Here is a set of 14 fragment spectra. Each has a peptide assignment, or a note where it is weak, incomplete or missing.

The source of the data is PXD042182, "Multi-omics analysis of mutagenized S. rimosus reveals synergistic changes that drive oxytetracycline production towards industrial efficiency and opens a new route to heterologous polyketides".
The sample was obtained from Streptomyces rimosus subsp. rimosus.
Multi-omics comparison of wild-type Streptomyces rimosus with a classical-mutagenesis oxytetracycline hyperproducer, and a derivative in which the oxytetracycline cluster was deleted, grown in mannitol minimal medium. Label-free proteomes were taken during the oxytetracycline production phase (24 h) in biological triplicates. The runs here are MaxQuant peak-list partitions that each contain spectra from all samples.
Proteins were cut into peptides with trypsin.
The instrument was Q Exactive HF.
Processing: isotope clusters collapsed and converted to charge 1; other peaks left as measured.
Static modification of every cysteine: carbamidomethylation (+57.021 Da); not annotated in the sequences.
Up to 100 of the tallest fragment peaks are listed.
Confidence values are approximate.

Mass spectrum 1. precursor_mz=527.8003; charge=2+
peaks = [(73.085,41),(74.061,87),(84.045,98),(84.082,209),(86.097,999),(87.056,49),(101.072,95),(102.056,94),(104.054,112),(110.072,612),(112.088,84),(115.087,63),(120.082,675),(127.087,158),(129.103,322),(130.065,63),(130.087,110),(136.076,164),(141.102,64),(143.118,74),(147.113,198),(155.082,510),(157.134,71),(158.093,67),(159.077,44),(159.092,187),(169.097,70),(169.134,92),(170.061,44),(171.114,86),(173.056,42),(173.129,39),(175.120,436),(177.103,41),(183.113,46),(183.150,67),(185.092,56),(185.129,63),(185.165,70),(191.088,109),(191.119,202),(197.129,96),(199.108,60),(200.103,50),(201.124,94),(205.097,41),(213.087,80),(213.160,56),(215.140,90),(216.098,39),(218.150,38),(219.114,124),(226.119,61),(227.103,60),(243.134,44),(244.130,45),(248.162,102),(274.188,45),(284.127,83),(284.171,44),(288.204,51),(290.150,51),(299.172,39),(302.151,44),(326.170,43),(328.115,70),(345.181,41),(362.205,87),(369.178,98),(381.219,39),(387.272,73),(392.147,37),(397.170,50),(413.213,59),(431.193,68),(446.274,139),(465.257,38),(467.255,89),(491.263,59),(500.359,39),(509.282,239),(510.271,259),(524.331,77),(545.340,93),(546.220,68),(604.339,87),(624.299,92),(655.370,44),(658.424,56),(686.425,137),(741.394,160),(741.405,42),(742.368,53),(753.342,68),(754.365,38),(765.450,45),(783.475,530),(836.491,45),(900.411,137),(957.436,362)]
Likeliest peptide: AFALALSYAK
Estimated confidence: tentative
Alternatives: -
Peaks accounted for: y1 147.11, y2 218.15, y3 381.22, y7 765.45, y8 836.49, b2 219.11, b3 290.15, y1-H2O 129.10, y1-NH3 130.09, y2-NH3 201.12, a2 191.12, immonium K-NH3 84.08, immonium L/I 86.10, immonium F 120.08, immonium Y 136.08

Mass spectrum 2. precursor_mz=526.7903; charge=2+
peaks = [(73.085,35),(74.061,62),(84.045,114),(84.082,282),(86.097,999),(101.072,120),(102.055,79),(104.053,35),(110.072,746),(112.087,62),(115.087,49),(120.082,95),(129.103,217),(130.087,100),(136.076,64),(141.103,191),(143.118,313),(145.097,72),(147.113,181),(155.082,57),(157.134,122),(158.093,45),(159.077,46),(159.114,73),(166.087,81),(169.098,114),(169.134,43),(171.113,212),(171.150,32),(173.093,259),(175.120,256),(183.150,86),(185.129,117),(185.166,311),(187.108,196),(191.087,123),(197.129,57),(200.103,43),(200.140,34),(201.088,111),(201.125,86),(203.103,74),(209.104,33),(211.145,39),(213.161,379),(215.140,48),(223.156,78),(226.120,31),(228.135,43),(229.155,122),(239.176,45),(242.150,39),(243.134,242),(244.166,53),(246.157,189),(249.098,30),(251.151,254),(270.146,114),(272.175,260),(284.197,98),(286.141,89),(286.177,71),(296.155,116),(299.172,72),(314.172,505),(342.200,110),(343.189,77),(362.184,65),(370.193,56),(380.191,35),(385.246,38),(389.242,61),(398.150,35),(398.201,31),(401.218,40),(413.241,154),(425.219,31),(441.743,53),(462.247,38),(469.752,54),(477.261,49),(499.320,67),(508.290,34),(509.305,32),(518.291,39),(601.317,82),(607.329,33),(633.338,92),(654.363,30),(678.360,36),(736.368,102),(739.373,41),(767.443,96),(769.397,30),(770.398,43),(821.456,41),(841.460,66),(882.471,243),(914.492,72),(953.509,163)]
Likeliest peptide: VADLQHLEK
Estimated confidence: leaning
Alternatives: -
Peaks accounted for: y1 147.11, y3 389.24, y5 654.36, y6 767.44, y7 882.47, y7^2 441.74, y8 953.51, y8^2 477.26, b2 171.11, b3 286.14, y1-H2O 129.10, y1-NH3 130.09, y4-H2O 508.29, a2 143.12, immonium E-H2O 84.05, immonium K-NH3 84.08, immonium L/I 86.10, immonium Q 101.07, immonium E 102.06, immonium H 110.07

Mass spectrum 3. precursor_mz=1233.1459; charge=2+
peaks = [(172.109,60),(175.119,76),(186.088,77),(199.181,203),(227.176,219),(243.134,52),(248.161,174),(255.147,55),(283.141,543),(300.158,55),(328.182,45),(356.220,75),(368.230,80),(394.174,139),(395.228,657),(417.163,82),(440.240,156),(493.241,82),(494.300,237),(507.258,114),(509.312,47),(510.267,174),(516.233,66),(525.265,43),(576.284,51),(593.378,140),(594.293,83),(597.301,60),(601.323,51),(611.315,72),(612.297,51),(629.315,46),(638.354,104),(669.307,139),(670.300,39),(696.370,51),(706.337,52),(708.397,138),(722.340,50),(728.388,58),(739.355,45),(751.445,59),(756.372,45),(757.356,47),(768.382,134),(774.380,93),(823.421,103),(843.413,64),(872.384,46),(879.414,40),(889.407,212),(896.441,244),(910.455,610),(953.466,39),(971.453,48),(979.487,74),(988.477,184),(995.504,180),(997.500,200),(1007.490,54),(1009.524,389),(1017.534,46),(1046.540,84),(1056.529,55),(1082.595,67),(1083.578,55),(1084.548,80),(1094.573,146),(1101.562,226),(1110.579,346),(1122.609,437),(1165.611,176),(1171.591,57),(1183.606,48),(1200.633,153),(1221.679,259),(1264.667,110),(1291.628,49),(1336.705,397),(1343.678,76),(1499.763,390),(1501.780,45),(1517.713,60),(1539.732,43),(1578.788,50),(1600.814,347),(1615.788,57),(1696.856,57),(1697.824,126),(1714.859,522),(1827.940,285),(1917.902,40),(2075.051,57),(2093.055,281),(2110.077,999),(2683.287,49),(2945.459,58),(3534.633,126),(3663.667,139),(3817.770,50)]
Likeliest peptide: ILEPGQLNTYDVLVSDDVVFTK
Estimated confidence: confident
Alternatives: -
Peaks accounted for: y2 248.16, y3 395.23, y4 494.30, y6 708.40, y7 823.42, y8 910.46, y9 1009.52, y10 1122.61, y11 1221.68, y12 1336.71, y13 1499.76, y14 1600.81, y15 1714.86, y16 1827.94, y19 2110.08, b2 227.18, b3 356.22, b6 638.35, b12 1343.68, y15-H2O 1696.86, y15-NH3 1697.82, y19-NH3 2093.06, y19-H2O^2 1046.54, a2 199.18, internal-GQ 186.09, internal-LE 243.13, internal-PGQ 283.14, internal-VSDD 417.16, internal-PGQLN 510.27, internal-PGQLNT 611.32

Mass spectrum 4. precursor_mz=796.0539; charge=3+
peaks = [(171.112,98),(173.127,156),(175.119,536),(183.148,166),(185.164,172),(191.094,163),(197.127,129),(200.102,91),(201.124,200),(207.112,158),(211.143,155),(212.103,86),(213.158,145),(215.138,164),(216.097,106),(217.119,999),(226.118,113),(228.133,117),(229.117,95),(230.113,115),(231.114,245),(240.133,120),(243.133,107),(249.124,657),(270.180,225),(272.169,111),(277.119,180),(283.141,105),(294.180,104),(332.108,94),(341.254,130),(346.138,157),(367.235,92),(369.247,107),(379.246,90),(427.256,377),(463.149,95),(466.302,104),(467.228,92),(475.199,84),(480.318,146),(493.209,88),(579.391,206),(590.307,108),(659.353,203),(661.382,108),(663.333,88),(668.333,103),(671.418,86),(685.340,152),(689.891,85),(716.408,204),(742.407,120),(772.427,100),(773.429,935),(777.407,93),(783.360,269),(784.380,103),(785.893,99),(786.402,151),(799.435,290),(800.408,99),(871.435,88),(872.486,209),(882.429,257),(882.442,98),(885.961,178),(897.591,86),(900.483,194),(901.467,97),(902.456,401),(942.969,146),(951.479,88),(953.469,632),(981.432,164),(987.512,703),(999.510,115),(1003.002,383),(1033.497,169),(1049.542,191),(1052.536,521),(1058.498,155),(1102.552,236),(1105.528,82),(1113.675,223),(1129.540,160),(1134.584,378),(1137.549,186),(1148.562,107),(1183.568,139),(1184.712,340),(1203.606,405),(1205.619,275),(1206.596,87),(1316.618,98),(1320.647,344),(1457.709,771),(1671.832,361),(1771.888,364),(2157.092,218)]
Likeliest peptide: RPDAIDDVAVMTDDVGGAQLATR
Estimated confidence: fairly confident
Alternatives: -
Peaks accounted for: y1 175.12, y7 716.41, y8 773.43, y9 872.49, y10 987.51, y11 1102.55, y12 1203.61, b6 668.33, b7 783.36, b8 882.43, b9 953.47, b10 1052.54, b11 1183.57, y13-H2O 1316.62, y21-NH3^2 1058.50, b4-NH3^2 212.10, internal-VAV 270.18, internal-TDD 332.11, internal-MTDD 463.15

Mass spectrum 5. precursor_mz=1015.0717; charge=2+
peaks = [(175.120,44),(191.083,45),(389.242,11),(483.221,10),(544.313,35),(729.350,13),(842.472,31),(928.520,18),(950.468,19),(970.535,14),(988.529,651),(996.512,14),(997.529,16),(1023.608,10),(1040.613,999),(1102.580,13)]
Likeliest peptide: unassigned

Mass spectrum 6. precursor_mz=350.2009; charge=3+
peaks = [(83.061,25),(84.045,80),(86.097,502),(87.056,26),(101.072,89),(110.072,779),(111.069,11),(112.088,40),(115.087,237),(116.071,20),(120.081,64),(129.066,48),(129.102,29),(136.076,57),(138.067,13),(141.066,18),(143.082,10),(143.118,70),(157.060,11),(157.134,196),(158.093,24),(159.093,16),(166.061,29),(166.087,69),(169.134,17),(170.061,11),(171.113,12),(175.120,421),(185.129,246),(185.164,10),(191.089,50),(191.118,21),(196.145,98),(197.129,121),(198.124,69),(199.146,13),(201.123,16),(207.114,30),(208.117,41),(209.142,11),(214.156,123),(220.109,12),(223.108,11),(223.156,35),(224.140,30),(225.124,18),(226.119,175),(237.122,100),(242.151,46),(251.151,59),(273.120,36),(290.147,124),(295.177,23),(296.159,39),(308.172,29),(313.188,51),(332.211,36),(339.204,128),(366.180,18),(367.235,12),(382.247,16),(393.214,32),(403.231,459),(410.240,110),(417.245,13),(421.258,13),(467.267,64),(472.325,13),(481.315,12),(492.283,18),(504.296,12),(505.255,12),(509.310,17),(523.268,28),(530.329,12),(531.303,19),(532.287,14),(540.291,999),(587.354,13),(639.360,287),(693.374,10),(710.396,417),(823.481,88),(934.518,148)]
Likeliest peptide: PQLAVHLDR
Estimated confidence: confident
Alternatives: -
Peaks accounted for: y1 175.12, y2 290.15, y3 403.23, y4 540.29, y5 639.36, y6 710.40, y7 823.48, b2 226.12, b3 339.20, b4 410.24, b5 509.31, y1-NH3 158.09, y2-NH3 273.12, y4-NH3 523.27, y6-NH3 693.37, y8-NH3 934.52, y8-H2O^2 467.27, b4-NH3 393.21, b5-NH3 492.28, a2 198.12, a4 382.25, a5 481.32, internal-AV-CO 143.12, internal-LA-CO 157.13, internal-AV 171.11, internal-LA 185.13, internal-QL-CO 214.16, internal-HL-CO 223.16, internal-QL 242.15, internal-HL 251.15, internal-AVH 308.17, internal-QLA 313.19, internal-HLD 366.18, internal-LAVH 421.26, immonium Q-NH3 84.05, immonium L/I 86.10, immonium Q 101.07, immonium H 110.07, immonium R-NH3 112.09

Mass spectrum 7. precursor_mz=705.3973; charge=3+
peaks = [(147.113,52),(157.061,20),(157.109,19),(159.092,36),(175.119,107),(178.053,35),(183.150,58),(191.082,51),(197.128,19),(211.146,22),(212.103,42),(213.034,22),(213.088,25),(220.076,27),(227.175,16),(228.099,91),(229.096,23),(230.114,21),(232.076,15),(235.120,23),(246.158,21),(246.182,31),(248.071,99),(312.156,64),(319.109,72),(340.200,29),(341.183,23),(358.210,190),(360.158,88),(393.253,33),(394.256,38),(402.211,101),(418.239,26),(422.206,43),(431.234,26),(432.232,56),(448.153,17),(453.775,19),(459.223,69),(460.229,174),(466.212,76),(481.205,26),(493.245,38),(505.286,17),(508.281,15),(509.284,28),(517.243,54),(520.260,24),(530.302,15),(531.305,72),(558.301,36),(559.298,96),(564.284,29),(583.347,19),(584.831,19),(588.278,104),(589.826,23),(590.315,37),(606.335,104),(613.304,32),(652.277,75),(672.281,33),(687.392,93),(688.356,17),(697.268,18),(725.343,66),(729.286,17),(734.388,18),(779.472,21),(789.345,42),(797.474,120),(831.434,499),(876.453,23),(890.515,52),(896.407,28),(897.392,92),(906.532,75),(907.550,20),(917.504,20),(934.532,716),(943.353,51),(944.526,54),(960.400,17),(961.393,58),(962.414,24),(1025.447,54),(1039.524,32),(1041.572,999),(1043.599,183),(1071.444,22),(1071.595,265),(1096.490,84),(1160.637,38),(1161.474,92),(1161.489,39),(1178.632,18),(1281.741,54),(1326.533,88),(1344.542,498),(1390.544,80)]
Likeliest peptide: RPVMVITHHPLPNTVSGTR as its M+2 isotope
Estimated confidence: fairly confident
Alternatives: -
Peaks accounted for: y1 175.12, y7 734.39, y8 831.43, y9 944.53, y10 1041.57, y11 1178.63, y11^2 589.83, b5 583.35, b7 797.47, b8 934.53, b9 1071.60, b10^2 584.83, b11 1281.74, y1-H2O 157.11, y4-H2O 402.21, y11-H2O 1160.64, b6-NH3^2 340.20, b7-H2O 779.47, b8-NH3 917.50, a9 1043.60, internal-PL-CO 183.15, internal-PV 197.13, internal-PL 211.15, internal-PN 212.10, internal-HP 235.12

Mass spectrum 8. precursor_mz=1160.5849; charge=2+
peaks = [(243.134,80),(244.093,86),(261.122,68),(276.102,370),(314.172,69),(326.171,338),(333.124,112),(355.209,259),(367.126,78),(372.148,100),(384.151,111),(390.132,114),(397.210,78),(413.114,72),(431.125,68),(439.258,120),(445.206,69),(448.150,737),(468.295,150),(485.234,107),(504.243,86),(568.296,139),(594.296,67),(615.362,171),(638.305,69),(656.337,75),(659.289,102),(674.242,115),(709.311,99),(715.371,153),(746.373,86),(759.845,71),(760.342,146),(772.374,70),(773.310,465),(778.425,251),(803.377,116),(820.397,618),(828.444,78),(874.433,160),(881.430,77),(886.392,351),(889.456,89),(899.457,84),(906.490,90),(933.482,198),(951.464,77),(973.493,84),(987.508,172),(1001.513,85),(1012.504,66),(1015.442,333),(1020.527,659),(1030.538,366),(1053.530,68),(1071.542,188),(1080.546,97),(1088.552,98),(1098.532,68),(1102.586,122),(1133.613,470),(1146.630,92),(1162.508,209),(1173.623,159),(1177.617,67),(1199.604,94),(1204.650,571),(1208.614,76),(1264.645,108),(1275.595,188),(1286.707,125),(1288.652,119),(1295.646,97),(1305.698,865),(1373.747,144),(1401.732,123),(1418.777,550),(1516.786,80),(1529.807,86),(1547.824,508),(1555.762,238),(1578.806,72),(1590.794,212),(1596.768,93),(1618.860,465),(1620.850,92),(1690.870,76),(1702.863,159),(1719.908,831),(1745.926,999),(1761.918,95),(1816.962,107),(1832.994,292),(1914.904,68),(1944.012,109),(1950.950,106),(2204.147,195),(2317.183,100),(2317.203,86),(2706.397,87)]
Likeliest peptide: MEELAPAGFSLATDIAEWLVR as its M+1 isotope
Estimated confidence: leaning
Alternatives: -
Peaks accounted for: y9 1102.59, y10 1173.62, y11 1286.71, y12 1373.75, y16 1745.93, y17 1816.96, b3 390.13, b18-H2O 1914.90

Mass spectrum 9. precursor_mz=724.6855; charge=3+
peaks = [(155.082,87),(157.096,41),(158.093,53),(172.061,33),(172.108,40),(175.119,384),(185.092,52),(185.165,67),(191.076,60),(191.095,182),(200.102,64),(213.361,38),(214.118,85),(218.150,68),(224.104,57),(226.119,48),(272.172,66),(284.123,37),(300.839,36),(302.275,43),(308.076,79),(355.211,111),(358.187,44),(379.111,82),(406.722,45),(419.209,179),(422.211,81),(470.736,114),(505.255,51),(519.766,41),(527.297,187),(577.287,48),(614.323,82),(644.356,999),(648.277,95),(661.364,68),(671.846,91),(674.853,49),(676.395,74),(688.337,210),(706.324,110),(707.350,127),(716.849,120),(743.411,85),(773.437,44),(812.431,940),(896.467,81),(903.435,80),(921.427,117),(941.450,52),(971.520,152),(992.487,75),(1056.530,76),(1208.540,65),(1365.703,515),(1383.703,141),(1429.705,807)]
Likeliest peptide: SSPSGPGGHVGPPPM[Oxidation]PTSPPASR as its M+2 isotope
Estimated confidence: leaning
Alternatives: -
Peaks accounted for: y1 175.12, y5 527.30, y6 614.32, y7^2 358.19, y8 812.43, y8^2 406.72, y10 1056.53, y11^2 577.29, y1-NH3 158.09, y9-H2O 941.45, internal-PGGHVG 505.26

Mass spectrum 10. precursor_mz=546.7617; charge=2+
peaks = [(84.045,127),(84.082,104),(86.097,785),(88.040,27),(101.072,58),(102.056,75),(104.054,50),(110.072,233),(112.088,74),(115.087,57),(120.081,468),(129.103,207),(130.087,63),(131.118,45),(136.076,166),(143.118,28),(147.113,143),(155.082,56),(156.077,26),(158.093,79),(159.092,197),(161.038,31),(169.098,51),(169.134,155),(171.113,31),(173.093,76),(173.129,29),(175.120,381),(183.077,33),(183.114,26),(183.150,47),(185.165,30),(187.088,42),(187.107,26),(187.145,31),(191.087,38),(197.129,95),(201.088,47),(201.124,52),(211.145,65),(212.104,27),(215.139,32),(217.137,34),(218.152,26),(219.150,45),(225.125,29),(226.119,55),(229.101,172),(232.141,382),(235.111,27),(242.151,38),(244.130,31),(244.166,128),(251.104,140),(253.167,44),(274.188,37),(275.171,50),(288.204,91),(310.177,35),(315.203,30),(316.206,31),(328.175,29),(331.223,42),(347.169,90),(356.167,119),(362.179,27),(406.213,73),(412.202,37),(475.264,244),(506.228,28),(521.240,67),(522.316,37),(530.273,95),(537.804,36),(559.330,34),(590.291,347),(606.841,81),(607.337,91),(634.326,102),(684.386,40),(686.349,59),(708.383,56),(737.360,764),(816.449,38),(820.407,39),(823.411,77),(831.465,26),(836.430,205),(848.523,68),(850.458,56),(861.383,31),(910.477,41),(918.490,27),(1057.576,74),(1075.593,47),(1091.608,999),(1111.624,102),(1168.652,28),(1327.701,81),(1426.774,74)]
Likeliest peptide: EAAWLDMGAK as its M+1 isotope
Estimated confidence: fairly confident
Alternatives: -
Peaks accounted for: y1 147.11, y2 218.15, y3 275.17, y4 406.21, y5 521.24, y6 634.33, y7 820.41, b2 201.09, y1-H2O 129.10, y1-NH3 130.09, y2-NH3 201.12, b2-H2O 183.08, a1 102.06, a2 173.09, a3 244.13, immonium E-H2O 84.05, immonium K-NH3 84.08, immonium L/I 86.10, immonium D 88.04, immonium M 104.05, immonium W 159.09

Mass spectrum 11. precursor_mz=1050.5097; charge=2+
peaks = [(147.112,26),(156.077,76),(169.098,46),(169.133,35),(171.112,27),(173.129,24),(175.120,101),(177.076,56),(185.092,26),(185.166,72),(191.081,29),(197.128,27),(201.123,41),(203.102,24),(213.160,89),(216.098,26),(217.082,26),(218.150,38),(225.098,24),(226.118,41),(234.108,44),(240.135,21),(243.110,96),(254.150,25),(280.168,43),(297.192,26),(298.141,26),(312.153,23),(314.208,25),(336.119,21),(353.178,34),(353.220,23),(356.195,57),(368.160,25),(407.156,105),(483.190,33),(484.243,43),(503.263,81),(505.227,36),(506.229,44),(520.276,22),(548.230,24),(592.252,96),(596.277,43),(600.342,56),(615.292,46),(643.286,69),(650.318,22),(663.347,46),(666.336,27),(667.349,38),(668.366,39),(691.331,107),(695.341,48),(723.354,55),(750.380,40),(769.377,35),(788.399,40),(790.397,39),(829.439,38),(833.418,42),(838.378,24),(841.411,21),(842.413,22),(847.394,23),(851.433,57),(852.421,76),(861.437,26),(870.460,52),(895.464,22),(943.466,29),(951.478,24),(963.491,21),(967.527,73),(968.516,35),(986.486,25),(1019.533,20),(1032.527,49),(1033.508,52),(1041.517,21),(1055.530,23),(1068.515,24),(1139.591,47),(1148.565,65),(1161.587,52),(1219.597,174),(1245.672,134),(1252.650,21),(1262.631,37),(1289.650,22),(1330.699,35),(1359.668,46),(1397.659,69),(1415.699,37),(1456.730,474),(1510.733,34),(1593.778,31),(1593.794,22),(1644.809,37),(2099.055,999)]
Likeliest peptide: DYQVHPGSVAVVALDEEDR as its M+1 isotope
Estimated confidence: tentative
Alternatives: -
Peaks accounted for: y1 175.12, y4 548.23, y7 847.39, y13 1359.67, y14 1456.73, y15 1593.79, b3 407.16, b4 506.23, b5 643.29, b12 1252.65, y15-H2O^2 788.40, a5 615.29

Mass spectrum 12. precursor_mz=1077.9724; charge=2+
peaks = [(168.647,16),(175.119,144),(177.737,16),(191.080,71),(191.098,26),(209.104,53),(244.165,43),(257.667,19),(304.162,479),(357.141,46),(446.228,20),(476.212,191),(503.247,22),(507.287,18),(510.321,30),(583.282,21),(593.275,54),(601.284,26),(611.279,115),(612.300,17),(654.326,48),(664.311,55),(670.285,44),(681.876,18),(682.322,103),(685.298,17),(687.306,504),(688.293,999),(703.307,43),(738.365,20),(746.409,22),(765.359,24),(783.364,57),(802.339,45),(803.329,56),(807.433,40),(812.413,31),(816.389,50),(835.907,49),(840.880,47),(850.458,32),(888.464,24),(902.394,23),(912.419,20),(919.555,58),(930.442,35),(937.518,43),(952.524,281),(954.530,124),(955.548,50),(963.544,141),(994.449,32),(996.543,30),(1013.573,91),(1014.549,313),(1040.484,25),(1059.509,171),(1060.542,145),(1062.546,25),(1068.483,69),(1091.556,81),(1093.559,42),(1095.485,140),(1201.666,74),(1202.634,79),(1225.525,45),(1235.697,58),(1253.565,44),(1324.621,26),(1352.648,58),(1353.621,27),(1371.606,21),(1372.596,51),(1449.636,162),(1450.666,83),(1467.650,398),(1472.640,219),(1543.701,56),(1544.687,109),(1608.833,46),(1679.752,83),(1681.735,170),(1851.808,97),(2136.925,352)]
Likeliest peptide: ETSGVHATFEGHVDPN[Deamidated]GDER
Estimated confidence: fairly confident
Alternatives: -
Peaks accounted for: y1 175.12, y2 304.16, y4 476.21, y6 688.29, y7 803.33, y8 902.39, y11 1225.53, y12 1372.60, y14 1544.69, y15 1681.74, b6 611.28, b7 682.32, b8 783.36, b9 930.44, b12 1253.57, b13 1352.65, b14 1467.65, b16 1679.75, b18 1851.81, y6-H2O 670.29, b4-H2O 357.14, b6-H2O 593.28, b7-H2O 664.31, b8-H2O 765.36, b9-H2O 912.42, b14-H2O 1449.64, a7 654.33, internal-HA 209.10

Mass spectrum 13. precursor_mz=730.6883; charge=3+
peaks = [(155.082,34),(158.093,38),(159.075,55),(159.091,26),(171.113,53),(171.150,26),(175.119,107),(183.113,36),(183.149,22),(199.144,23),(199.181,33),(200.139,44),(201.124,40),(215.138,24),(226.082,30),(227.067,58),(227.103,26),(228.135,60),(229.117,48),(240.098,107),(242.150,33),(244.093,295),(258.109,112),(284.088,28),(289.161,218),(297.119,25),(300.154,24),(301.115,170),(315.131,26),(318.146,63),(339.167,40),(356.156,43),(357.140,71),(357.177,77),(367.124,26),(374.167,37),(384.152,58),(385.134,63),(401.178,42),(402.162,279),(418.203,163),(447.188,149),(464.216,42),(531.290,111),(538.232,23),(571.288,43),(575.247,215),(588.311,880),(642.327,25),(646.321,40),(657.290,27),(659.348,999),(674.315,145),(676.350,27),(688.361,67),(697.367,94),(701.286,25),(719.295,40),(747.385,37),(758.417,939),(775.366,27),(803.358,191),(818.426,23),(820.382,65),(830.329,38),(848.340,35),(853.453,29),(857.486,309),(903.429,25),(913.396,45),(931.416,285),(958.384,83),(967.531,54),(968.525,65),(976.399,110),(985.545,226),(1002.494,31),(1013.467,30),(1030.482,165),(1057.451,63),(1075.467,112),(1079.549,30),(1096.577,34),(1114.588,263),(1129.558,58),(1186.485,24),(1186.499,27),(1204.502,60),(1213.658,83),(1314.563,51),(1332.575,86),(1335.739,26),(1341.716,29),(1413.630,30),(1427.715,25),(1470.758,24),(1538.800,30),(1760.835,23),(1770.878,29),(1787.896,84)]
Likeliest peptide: DQGTPGYEQVEQVVAGLEGGR as its M+1 isotope
Estimated confidence: confident
Alternatives: -
Peaks accounted for: y1 175.12, y3 289.16, y4 418.20, y5 531.29, y6 588.31, y7 659.35, y8 758.42, y9 857.49, y10 985.55, y11 1114.59, y12 1213.66, y13 1341.72, y14 1470.76, y17 1787.90, b2 244.09, b3 301.12, b4 402.16, b7 719.30, b8 848.34, b9 976.40, b10 1075.47, b12 1332.58, y1-NH3 158.09, y4-NH3 401.18, y6-NH3 571.29, y7-NH3 642.33, y10-H2O 967.53, y10-NH3 968.53, y11-H2O 1096.58, y17-NH3 1770.88, b2-H2O 226.08, b2-NH3 227.07, b3-NH3 284.09, b4-H2O 384.15, b4-NH3 385.13, b6-H2O 538.23, b7-H2O 701.29, b8-H2O 830.33, b9-H2O 958.38, b10-H2O 1057.45, b11-H2O 1186.50, b12-H2O 1314.56, b13-H2O 1413.63, a4 374.17, internal-PG 155.08, internal-GT 159.08, internal-VA 171.11, internal-VV-CO 171.15, internal-VV 199.14, internal-QV-CO 200.14, internal-VE-CO 201.12, internal-QV 228.14, internal-VE 229.12, internal-EQ-H2O 240.10, internal-AGL 242.15, internal-EQ 258.11, internal-GLE 300.15, internal-PGY 318.15, internal-EQV-H2O 339.17, internal-EQV 357.18, internal-PGYE 447.19, internal-PGYEQ 575.25, internal-PGYEQV 674.32

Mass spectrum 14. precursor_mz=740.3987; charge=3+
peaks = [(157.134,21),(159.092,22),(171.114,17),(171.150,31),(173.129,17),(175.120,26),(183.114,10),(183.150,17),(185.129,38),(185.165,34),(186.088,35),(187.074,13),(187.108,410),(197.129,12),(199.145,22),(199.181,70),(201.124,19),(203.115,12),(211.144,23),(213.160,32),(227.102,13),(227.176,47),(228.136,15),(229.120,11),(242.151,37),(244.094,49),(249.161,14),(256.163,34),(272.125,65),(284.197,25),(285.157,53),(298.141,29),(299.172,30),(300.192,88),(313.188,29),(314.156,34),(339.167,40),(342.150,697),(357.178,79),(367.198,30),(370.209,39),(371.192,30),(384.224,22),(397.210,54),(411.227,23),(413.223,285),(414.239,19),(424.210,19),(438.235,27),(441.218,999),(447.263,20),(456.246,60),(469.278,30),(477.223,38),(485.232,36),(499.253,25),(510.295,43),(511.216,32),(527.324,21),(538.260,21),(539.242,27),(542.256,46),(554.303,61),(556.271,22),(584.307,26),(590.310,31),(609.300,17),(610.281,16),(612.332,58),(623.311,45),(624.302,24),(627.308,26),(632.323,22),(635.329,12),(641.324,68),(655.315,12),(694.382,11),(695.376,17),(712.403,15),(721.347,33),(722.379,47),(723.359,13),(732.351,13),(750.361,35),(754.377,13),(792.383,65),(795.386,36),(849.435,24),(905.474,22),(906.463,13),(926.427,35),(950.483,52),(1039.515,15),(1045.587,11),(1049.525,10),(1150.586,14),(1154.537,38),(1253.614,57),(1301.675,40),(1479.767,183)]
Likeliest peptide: VAIYLPM[Oxidation]IPEAVIAMLACAR as its M+1 isotope
Estimated confidence: leaning
Alternatives: -
Peaks accounted for: y1 175.12, y4 477.22, y5 590.31, y6 721.35, y7 792.38, y8 905.47, y12 1301.68, b2 171.11, b3 284.20, b4 447.26